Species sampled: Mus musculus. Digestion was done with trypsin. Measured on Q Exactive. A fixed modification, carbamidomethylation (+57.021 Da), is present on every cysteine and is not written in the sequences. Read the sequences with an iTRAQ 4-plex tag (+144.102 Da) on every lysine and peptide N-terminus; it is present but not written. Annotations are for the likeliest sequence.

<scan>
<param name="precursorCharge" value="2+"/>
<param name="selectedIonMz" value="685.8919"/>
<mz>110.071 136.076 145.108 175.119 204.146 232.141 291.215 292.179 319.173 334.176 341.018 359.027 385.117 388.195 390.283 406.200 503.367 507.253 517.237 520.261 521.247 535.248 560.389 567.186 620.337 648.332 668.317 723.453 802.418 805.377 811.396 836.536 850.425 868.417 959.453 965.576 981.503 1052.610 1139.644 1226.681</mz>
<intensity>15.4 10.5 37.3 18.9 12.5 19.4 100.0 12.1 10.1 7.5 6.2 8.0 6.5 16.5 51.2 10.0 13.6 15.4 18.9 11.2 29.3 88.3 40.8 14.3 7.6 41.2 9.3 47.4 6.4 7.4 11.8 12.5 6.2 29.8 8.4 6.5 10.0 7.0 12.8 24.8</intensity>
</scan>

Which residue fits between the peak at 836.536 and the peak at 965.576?
The gap amounts to 129.040; the matching residue is glutamate (E) at residue mass 129.043.

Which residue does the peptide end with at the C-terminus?
K = lysine.

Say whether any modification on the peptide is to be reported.
Modifications to report: none.

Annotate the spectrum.
136.076: Y immonium; 145.108: whole tag; 204.146: a1; 232.141: b1; 291.215: y1; 319.173: b2; 334.176: IYG internal; 388.195: b3-H2O; 390.283: y2; 406.200: EIY internal; 503.367: y3; 507.253: a4; 517.237: b4-H2O; 535.248: b4; 560.389: y4; 620.337: a5; 648.332: b5; 723.453: y5; 811.396: b6; 836.536: y6; 868.417: b7; 965.576: y7; 981.503: b8; 1052.610: y8; 1139.644: y9

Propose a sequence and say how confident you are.
#1 SSSEIYGLVK [near certain, 99%]

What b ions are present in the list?
b1, b2, b4, b5, b6, b7 and b8.

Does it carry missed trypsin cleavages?
No, none.

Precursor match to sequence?
The theoretical value, m/z 685.8921, yields a relative error of -0.3 ppm.

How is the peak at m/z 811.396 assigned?
m/z 811.396 corresponds to b6, i.e. the first 6 residues (SSSEIY), charge 1+.